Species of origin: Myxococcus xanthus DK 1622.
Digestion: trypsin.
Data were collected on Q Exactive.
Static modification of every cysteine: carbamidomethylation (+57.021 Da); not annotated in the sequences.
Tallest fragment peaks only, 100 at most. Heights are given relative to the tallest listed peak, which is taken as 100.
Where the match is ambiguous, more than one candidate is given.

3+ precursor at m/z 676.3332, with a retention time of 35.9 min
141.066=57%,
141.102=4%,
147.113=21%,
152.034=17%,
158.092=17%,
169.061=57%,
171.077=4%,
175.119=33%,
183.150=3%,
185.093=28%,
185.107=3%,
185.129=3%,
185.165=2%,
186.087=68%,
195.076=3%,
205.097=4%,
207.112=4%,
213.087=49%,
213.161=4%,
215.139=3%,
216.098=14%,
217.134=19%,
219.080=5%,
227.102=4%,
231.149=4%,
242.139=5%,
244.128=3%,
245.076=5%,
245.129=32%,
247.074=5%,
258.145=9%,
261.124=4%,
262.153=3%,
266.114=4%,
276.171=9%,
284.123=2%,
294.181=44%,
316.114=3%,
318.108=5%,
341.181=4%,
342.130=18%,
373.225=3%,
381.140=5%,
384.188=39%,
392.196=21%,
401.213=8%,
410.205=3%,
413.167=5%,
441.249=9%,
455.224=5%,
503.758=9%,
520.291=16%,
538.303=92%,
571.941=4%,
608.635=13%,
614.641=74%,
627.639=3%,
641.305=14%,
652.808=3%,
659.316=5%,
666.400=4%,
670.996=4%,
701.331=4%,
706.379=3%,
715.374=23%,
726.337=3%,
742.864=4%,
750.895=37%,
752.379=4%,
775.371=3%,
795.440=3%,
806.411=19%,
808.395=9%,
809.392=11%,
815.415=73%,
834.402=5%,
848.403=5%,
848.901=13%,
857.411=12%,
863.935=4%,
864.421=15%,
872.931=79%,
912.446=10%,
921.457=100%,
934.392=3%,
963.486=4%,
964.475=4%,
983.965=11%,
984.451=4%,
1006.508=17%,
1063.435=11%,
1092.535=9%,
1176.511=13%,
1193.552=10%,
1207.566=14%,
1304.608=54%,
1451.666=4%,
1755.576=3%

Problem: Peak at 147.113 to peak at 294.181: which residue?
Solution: Difference 147.068, in line with phenylalanine (F) (residue mass 147.068).

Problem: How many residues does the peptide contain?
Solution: Its length is 17 residues.

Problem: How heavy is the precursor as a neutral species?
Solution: By the relation M = (m/z − 1.00728) × 3, M is 2025.978 Da.

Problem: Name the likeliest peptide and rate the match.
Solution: ANPDEASYRDELKPFFK
Est. probability: 0.99
Also possible: -

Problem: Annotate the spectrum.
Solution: 147.113 [y1] | 294.181 [y2] | 441.249 [y3] | 538.303 [y4] | 666.400 [y5] | 715.374 [y11(2+)] | 750.895 [y12(2+)] | 815.415 [y13(2+)] | 872.931 [y14(2+)] | 921.457 [y15(2+)] | 614.641 [y15(3+)] | 186.087 [b2] | 276.171 [y2-H2O] | 520.291 [y4-H2O] | 706.379 [y11-H2O(2+)] | 806.411 [y13-H2O(2+)] | 864.421 [y14-NH3(2+)] | 912.446 [y15-H2O(2+)] | 169.061 [b2-NH3] | 266.114 [b3-NH3] | 381.140 [b4-NH3] | 158.092 [a2] | 185.093 [PD-CO internal] | 213.087 [PD internal] | 217.134 [PF-CO internal] | 245.076 [DE internal] | 245.129 [PF internal] | 316.114 [DEA internal] | 342.130 [PDE internal] | 373.225 [KPF internal] | 392.196 [PFF internal] | 413.167 [PDEA internal]